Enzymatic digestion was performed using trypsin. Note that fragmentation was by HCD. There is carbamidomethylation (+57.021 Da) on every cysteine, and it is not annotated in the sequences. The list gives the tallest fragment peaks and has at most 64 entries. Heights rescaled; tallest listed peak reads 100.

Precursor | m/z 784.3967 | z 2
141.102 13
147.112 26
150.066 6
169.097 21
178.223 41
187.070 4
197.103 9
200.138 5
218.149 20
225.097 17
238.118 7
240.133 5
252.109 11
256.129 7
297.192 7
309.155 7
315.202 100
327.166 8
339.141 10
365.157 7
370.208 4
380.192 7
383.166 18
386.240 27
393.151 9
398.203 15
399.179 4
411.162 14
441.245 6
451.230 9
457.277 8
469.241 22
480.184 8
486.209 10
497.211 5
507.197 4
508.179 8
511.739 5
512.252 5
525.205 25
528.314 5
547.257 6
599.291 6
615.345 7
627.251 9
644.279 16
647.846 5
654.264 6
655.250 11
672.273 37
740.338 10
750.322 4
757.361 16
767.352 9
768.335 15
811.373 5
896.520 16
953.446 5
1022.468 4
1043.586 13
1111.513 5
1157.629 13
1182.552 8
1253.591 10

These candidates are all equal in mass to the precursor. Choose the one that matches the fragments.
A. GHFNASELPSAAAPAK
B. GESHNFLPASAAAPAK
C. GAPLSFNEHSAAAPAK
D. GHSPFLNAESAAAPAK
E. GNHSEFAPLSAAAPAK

GESHNFLPASAAAPAK, labeled B. Matched fragment ions of the b and y series: 11 for A, 19 for B, 11 for C, 11 for D and 15 for E.

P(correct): 0.99
Ion assignments: y(1) = 147.112 | y(2) = 218.149 | y(3) = 315.202 | y(4) = 386.240 | y(5) = 457.277 | y(6) = 528.314 | y(7) = 615.345 | y(10) = 896.520 | y(11) = 1043.586 | y(12) = 1157.629 | y(13)^2 = 647.846 | b(2) = 187.070 | b(4) = 411.162 | b(5) = 525.205 | b(6) = 672.273 | b(9) = 953.446 | b(11) = 1111.513 | b(12) = 1182.552 | b(13) = 1253.591 | y(2)-H2O = 200.138 | y(3)-H2O = 297.192 | b(4)-H2O = 393.151 | b(5)-H2O = 507.197 | b(5)-NH3 = 508.179 | b(6)-H2O = 654.264 | b(6)-NH3 = 655.250 | b(7)-H2O = 767.352 | b(7)-NH3 = 768.335 | b(10)-H2O = 1022.468 | b(10)-H2O^2 = 511.739 | b(11)-H2O^2 = 547.257 | a(4) = 383.166 | a(5) = 497.211 | a(6) = 644.279 | PA-CO internal = 141.102 | PA internal = 169.097 | SH-CO internal = 197.103 | SH internal = 225.097 | PAS-H2O internal = 238.118 | AAP internal = 240.133 | HN internal = 252.109 | PAS internal = 256.129 | PASA internal = 327.166 | SHN internal = 339.141 | PASAA internal = 398.203 | HNF internal = 399.179 | PASAAA internal = 469.241 | SHNF internal = 486.209